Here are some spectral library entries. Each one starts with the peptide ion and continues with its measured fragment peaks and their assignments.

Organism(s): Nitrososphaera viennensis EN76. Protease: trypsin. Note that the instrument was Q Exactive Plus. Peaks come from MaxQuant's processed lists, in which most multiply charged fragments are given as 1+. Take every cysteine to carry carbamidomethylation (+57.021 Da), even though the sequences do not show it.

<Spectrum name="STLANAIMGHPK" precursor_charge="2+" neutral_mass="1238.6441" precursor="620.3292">
<productMz>86.097 284.161 867.452 938.486 244.166 682.371 569.286 189.086 161.092 302.170 438.245 171.076 753.403 695.328 143.081 186.087 326.129 129.102 110.072 1051.572 939.473 185.129 116.071 245.165 921.441 624.287 226.155 1052.557 370.208 482.256 373.205 952.965 931.998 1160.488 881.191 299.708 120.685 113.845 97.298</productMz>
<abundance>1.000 0.555 0.524 0.422 0.418 0.387 0.345 0.323 0.217 0.169 0.160 0.139 0.135 0.084 0.083 0.082 0.076 0.074 0.068 0.067 0.067 0.057 0.056 0.056 0.049 0.048 0.043 0.033 0.032 0.032 0.032 0.031 0.031 0.030 0.029 0.029 0.025 0.025 0.024</abundance>
<annotation>"immonium L/I" "b3-H2O+" "y8+" "y9+" "y2+" "y6+" "y5+" "b2+" "a2+" "b3+" "y4+" "b2-H2O+" "y7+" "" "" "AN internal" "MGH internal" "y1-H2O+" "immonium H" "y10+" "" "LA internal" "" "" "" "" "y2-H2O+" "" "LANA internal" "" "b4+" "" "" "" "" "" "" "" ""</annotation>
</Spectrum>
How sure: near certain

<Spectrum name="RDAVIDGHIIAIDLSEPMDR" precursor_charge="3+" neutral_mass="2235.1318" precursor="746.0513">
<productMz>864.431 1146.545 977.517 1259.632 727.374 836.437 962.424 1075.510 1161.643 847.398 1090.601 518.240 998.561 249.160 175.119 670.353 734.303 867.495 185.128 1525.729 1389.755 277.154 949.524 1102.580 760.392 362.139 298.212 1792.880 1001.541 1215.656 733.386 157.133 200.139 205.100 647.280 1372.717 1164.609 735.323 501.216 233.095 873.479 308.172 1085.567 228.134 1709.859 1688.868 195.088 383.192 1337.650 288.203 333.188 222.898 199.180 155.081 1216.677 805.913 758.456 802.440 944.510 1062.609 157.097 921.511 169.134 215.139</productMz>
<abundance>1.000 0.356 0.354 0.332 0.285 0.265 0.221 0.207 0.187 0.177 0.171 0.142 0.141 0.112 0.112 0.107 0.093 0.090 0.086 0.083 0.079 0.077 0.070 0.069 0.069 0.069 0.058 0.055 0.054 0.047 0.045 0.040 0.039 0.039 0.039 0.038 0.035 0.030 0.028 0.028 0.026 0.026 0.026 0.024 0.020 0.017 0.017 0.017 0.016 0.016 0.015 0.014 0.013 0.013 0.013 0.013 0.012 0.012 0.012 0.012 0.011 0.011 0.011 0.010</abundance>
<annotation>"b8+" "y10+" "b9+" "y11+" "b7+" "a8+" "y8+" "y9+" "b11+" "y7+" "b10+" "y4+" "" "" "y1+" "b6+" "" "" "IA internal" "" "b13+" "" "a9+" "" "" "" "IIA internal" "" "" "" "" "IA-CO internal" "" "" "y5+" "y12+" "" "" "y4-NH3+" "" "" "GHI internal" "" "" "" "" "GH internal" "" "" "" "" "" "" "" "" "" "" "" "" "a10+" "" "" "" ""</annotation>
</Spectrum>
How sure: near certain